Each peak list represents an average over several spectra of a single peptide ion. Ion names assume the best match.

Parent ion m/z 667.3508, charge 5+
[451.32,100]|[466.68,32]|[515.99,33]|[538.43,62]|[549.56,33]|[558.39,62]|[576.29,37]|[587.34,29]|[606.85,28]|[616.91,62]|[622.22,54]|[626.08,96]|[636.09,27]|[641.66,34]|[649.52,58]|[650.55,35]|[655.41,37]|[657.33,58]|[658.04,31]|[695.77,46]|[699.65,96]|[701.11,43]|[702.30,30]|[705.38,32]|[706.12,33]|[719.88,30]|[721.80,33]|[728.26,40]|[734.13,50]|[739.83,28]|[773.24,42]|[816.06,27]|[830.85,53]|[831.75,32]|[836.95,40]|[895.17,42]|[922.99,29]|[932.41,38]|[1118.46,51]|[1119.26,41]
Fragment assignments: y1 = 451.32, y2 = 538.43, b5++ = 626.08, b6++ = 699.65, y10++ or b7++ = 773.24, y11++ = 830.85, b8++ = 836.95, b10++ = 922.99, b13++ = 1118.46
Top hit: (+304.21)-WK(+304.21)DLVFFQN(+0.98)GMMEPWFESK(+304.21) (98%)
Chemical formula: C136[13C]21H230N33[15N]3O39S2

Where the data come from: The specimen is from Arabidopsis thaliana. Fragmentation was done with CID. Expect fragment mass errors of up to 0.5 m/z.